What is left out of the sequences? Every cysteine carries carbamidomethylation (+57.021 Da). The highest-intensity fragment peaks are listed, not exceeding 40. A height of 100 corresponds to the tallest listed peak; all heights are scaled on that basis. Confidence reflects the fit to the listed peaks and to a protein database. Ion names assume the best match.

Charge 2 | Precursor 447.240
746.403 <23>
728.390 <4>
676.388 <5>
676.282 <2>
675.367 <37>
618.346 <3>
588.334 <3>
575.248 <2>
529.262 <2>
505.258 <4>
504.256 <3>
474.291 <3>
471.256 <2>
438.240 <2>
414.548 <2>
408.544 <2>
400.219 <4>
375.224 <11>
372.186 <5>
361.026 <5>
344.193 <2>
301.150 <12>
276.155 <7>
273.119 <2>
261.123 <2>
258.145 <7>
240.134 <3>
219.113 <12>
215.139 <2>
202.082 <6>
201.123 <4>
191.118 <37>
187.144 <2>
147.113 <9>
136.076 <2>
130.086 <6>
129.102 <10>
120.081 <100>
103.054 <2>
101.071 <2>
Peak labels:
120.081 imm. F
129.102 y1-H2O
130.086 y1-NH3
147.113 y1
191.118 a2
202.082 internal SN
219.113 b2
258.145 y2-H2O
273.119 internal ASN
276.155 y2
301.150 internal SNV
372.186 internal ASNV
375.224 y3
400.219 internal SNVV
474.291 y4
588.334 y5
675.367 y6
728.390 y7-H2O
746.403 y7
Candidate: FASNVVEK (confidence 99%)
Monoisotopic mass: 892.4654 Da
Intensity explained: 84%
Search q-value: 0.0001
Order not fixed by the main ion series: none

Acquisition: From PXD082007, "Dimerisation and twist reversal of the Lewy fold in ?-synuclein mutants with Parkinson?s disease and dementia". The sample material stems from Homo sapiens. Sample details: material: brain; extract: sarkosyl-insoluble fraction; method: label-free LC-MS/MS, Q Exactive Plus. Digestion was done with trypsin. Dissociation method: HCD.